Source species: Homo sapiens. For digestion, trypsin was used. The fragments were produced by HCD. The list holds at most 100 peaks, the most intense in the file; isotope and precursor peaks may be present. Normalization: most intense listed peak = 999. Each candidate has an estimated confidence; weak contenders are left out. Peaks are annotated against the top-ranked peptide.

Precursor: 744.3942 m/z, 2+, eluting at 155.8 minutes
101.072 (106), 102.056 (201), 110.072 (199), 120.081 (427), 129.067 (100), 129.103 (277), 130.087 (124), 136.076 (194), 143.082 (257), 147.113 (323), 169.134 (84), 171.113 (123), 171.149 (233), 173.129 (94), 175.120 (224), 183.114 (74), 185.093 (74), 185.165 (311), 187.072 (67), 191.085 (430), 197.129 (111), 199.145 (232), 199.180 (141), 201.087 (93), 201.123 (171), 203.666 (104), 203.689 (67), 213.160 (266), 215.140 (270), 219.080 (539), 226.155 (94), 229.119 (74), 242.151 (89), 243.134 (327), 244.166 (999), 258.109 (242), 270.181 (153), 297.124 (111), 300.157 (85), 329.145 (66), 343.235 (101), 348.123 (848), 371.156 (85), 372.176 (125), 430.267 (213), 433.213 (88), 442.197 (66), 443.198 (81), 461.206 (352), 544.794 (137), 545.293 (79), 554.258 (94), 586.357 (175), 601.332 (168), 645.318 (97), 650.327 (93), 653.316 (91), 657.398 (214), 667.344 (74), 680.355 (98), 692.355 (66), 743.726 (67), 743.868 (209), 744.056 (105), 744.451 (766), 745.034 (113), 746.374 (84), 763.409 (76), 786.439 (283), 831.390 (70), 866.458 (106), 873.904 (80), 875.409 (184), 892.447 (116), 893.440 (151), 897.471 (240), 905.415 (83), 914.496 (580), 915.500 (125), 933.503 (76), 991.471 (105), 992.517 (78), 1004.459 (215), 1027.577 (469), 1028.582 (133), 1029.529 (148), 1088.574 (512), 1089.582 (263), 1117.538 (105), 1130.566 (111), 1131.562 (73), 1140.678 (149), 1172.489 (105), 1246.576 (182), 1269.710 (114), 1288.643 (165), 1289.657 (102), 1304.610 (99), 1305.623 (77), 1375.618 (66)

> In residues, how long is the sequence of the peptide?
Residues: 14.

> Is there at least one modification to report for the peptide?
No, nothing to report.

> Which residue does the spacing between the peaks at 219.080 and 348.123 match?
The two peaks differ by 129.043; this matches glutamate (E), residue mass 129.043.

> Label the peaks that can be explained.
y1 at 147.113; y2 at 244.166; y3 at 343.235; y4 at 430.267; y6 at 586.357; y7 at 657.398; y8 at 786.439; y9 at 914.496; y10 at 1027.577; y12 at 1269.710; b2 at 219.080; b3 at 348.123; b4 at 461.206; b7 at 831.390; y1-H2O at 129.103; y1-NH3 at 130.087; y2-H2O at 226.155; y9-NH3 at 897.471; b4-H2O at 443.198; a2 at 191.085; a4 at 433.213; internal EAG at 258.109; internal QEA at 329.145; imm(Q) at 101.072; imm(E) at 102.056; y9 13C at 915.500; y10 13C at 1028.582

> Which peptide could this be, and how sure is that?
1. SMELLQEAGVSVPK	99%

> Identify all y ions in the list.
y1, y2, y3, y4, y6, y7, y8, y9, y10 and y12.

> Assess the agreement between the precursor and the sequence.
Error +2.5 ppm vs. calculated m/z 744.3923.

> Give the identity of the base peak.
The identity of the m/z 244.166 peak is y2: the last 2 residues (PK), charge 1+.